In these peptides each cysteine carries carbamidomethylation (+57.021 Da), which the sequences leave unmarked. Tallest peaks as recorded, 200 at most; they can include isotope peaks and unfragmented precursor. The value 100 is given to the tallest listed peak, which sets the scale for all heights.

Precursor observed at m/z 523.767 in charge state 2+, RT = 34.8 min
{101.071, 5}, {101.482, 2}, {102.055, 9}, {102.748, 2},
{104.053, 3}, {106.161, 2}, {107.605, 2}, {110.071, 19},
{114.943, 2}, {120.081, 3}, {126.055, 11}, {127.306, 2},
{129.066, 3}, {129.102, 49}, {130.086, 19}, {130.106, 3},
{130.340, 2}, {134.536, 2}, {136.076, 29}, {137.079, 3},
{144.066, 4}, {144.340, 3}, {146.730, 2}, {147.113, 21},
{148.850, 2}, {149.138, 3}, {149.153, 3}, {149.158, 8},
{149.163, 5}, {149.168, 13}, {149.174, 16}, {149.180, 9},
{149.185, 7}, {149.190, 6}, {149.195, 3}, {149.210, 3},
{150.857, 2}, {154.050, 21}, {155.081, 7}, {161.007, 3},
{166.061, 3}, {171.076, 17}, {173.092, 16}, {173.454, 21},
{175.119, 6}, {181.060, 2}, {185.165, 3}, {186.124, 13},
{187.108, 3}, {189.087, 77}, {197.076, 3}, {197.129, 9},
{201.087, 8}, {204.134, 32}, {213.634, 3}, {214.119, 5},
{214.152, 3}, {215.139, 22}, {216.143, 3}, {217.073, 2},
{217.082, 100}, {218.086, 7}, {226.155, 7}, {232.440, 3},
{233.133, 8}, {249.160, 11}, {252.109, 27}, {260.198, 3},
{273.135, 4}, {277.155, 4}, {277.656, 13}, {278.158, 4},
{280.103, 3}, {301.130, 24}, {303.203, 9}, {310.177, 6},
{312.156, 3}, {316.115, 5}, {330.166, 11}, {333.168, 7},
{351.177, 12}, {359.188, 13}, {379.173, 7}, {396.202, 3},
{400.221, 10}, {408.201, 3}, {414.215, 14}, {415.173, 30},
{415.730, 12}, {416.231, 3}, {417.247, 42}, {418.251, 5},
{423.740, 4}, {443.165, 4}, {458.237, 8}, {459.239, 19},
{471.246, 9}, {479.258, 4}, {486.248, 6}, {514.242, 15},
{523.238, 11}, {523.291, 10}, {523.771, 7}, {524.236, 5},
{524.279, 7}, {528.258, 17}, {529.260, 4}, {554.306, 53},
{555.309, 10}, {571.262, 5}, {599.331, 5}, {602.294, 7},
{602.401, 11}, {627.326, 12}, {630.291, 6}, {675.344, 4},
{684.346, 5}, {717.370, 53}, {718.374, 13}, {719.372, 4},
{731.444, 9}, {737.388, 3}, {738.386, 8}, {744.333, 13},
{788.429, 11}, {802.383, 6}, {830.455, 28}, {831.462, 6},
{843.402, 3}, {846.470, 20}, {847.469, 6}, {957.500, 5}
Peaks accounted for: b2 at 217.082; a2 at 189.087; y6 at 717.370; y5 at 554.306; y1-H2O at 129.102; y4 at 417.247; y2 at 204.134; internal YHN at 415.173; imm Y at 136.076; y7 at 830.455; internal HN at 252.109; internal YH at 301.130; y1 at 147.113; y1-NH3 at 130.086; imm H at 110.071; internal IYHN at 528.258; internal YHNV at 514.242; internal IYH at 414.215; y6+i at 718.374; b6 at 744.333; y2-H2O at 186.124; y5^2 at 277.656; y6^2 at 359.188; internal HNV at 351.177; y7^2 at 415.730; internal IY-CO at 249.160; b3 at 330.166; y4-NH3 at 400.221; y5+i at 555.309; y8-H2O^2 at 471.246; imm E at 102.055; y3 at 303.203; b2+i at 218.086; p^2 at 523.771; a5 at 602.294; b5 at 630.291; y7+i at 831.462; y4+i at 418.251; internal NV at 214.119; internal IYHN+i at 529.260; y5^2+i at 278.158; y6+2i at 719.372; internal YH-CO at 273.135; internal IY at 277.155; internal HNVG at 408.201; b7 at 843.402; y7^2+i at 416.231; b3-H2O at 312.156; y2-NH3 at 187.108; y1-H2O+i at 130.106; imm Y+i at 137.079
Peptide call: SEIYHNVGK - 99%
Modifications: none
Calculated monoisotopic mass: 1045.5193 Da
Share of listed intensity explained: 63%
Cleavages seen: 7 of 8
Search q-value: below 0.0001
Observed mass: 1045.519 Da

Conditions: Sample origin: Fusobacterium nucleatum subsp. nucleatum ATCC 23726. The sample: strain: ATCC 23726; material: cells; genome: NZ_CP028109.1. Proteins were digested with trypsin. Acquisition details: instrument Orbitrap Fusion, fragmentation HCD.